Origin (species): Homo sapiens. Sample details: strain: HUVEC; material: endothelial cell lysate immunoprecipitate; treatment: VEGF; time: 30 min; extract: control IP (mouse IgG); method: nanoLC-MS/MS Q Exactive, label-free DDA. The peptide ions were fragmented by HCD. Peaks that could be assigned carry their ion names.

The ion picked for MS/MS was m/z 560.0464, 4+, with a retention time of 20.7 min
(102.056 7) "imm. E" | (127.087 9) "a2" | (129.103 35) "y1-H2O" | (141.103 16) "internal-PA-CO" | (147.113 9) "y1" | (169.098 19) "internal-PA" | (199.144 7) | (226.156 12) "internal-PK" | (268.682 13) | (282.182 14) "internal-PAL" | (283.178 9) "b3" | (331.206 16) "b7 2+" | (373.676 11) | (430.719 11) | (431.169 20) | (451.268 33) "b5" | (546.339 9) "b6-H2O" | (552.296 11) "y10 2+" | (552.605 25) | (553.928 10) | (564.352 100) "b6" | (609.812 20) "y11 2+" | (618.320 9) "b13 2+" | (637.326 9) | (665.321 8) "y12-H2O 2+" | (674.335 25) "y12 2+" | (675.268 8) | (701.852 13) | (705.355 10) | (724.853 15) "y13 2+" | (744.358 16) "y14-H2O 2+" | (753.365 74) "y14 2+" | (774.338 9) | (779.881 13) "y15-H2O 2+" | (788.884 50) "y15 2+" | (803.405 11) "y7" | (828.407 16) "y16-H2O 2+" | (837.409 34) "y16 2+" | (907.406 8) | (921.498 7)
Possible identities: {"GPKPALPAGTEDTAKEDAANRK": "almost certain"}
Mods: none | Explained intensity: 79% | Measured neutral mass: 2236.156 Da